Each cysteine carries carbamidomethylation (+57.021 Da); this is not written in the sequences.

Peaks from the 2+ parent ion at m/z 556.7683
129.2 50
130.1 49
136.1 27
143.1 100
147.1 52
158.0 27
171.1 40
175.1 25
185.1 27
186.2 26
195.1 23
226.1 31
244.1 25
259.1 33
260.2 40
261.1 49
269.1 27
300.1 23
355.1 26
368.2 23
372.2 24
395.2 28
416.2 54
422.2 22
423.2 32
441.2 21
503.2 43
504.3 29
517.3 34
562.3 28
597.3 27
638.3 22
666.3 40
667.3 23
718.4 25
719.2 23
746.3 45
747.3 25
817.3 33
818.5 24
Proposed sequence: GLEM(ox)YLENK
Certainty: 0.99
Not ruled out: -
Modified residues: oxidation on M4; Chemical formula: C48H77N11O17S; Theoretical neutral mass: 1111.5220 Da; Explained intensity: 32%; Source protein: Phosphonate ABC transporter, periplasmic phosphonate-binding protein (Tery_0366, Q119I9); Observed mass: 1111.522 Da; Stretches of unproven order: G1-L2, L6-E7
Annotated peaks:
- y_1, 147.1
- y_2, 261.1
- y_4, 503.2
- y_5, 666.3
- b_2, 171.1
- b_3, 300.1
- y_2-NH3, 244.1
- y_3-H2O, 372.2
- a_2, 143.1
- immonium Y, 136.1

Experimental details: Sample organism: Trichodesmium erythraeum IMS101. Recorded for this sample: strain: IMS101. The peptides come from proteins digested with trypsin. For these measurements the instrument was Orbitrap Fusion. Fragment masses are of low resolution, good to about 0.5 m/z.